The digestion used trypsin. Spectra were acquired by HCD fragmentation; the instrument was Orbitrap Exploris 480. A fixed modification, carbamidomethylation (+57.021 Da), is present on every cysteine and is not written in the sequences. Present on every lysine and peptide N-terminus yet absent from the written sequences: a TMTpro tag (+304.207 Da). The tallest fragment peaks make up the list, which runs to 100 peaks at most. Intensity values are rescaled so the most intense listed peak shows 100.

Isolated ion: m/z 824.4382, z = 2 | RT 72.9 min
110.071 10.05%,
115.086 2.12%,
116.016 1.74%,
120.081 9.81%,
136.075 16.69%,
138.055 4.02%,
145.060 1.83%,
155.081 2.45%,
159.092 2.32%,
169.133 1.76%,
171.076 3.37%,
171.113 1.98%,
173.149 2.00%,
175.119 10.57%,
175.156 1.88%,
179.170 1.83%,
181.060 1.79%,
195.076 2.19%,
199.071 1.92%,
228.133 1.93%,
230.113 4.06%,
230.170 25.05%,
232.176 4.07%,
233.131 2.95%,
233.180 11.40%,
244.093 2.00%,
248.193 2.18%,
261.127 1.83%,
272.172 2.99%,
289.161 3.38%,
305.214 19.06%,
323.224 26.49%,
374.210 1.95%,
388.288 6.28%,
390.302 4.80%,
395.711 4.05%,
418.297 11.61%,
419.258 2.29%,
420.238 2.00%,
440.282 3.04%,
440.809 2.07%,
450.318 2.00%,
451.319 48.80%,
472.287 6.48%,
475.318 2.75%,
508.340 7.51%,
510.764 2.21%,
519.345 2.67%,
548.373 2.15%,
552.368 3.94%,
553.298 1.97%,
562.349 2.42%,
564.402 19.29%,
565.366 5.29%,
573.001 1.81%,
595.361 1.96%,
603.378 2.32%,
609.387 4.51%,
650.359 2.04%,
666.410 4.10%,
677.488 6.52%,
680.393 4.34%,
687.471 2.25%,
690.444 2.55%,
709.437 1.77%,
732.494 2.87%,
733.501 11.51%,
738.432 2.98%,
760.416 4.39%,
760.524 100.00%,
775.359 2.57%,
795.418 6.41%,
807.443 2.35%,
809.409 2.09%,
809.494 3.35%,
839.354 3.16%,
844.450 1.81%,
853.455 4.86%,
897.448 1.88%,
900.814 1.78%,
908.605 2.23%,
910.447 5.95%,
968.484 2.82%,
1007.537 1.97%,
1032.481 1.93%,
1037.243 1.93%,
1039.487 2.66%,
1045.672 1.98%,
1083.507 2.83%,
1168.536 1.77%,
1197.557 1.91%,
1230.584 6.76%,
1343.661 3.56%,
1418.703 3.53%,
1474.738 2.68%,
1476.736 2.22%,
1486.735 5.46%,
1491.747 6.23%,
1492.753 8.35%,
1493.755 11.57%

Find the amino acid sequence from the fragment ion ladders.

Precursor m/z 824.4382 at 2+ works out to 1646.862 Da neutral mass.

y series, C-terminal end first, starting from the mass of water plus a proton (19.018):
y1 451.319: +432.301 = K(+304.21)
y2 508.340: +57.021 = G
y3 609.387: +101.047 = T
y4 738.432: +129.045 = E
y5 853.455: +115.023 = D
y6 968.484: +115.029 = D
y7 1083.507: +115.023 = D
y8 1230.584: +147.077 = F
Remaining mass between the last y ion and MH+: 417.29 = L/I with the terminal +304.21

b ladder as read from the N-terminus, with a proton (1.007) as the base:
b1 418.297: +417.290 = L/I with the terminal +304.21
b2 565.366: +147.069 = F
b3 680.393: +115.027 = D
b4 795.418: +115.025 = D
b5 910.447: +115.029 = D
b6 1039.487: +129.040 = E
b8 1197.557: +158.070 = possibly A + S, or G + T
(MH+ - H2O) less the final b ion: 432.30 = K(+304.21)

Record: peptide LFDDDETGK, matched; mass 1646.865 Da, calculated. Note that the steps do not separate L from I.

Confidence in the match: almost certain
Ions assigned:
m/z 120.08: F immonium
m/z 305.21: tag ion
m/z 390.30: a1
m/z 418.30: b1
m/z 451.32: y1
m/z 508.34: y2
m/z 565.37: b2
m/z 609.39: y3
m/z 680.39: b3
m/z 738.43: y4
m/z 795.42: b4
m/z 853.46: y5
m/z 910.45: b5
m/z 968.48: y6
m/z 1039.49: b6
m/z 1083.51: y7
m/z 1197.56: b8
m/z 1230.58: y8